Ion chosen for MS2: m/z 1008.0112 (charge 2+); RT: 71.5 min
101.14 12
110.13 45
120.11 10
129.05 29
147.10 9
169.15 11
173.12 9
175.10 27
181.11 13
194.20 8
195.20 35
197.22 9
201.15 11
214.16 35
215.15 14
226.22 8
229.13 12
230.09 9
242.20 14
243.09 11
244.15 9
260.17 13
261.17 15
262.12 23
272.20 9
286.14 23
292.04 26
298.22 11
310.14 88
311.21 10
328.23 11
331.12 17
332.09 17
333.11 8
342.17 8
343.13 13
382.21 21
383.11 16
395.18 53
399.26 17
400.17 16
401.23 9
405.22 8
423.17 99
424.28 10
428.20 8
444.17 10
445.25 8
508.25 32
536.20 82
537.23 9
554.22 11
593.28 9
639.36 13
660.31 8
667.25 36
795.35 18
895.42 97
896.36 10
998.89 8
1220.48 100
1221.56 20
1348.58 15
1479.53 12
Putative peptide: HGDIIMKPLDGMGGASIFR (almost certain)
Precursor mass error: -2.5 ppm
Cleavages seen: 9 of 18
Precursor neutral mass: 2014.008 Da
Residues the ladder does not order: H1-G2, P8-D10, G11-G14, A15-F18
Ions assigned:
Imm-F 120.11
y1 175.10
b2 195.20
b3-H2O 292.04
b3 310.14
a4 395.18
b4-H2O 405.22
b4 423.17
b4 isotope 424.28
a5 508.25
b5 536.20
b5 isotope 537.23
y5 593.28
a6 639.36
b6 667.25
b7 795.35
y9 895.42
y9 isotope 896.36
precursor-H2O++ 998.89
y12 1220.48
y12 isotope 1221.56
y13 or b13-NH3 1348.58

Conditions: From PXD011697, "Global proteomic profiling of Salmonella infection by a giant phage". The sample under study is from Salmonella phage SPN3US. Experimental condition: material: cells; medium: M9CA medium with glucose. The protease here was trypsin. MS instrument: Orbitrap Fusion Lumos. MS2 resolution: low (0.5 m/z tolerance).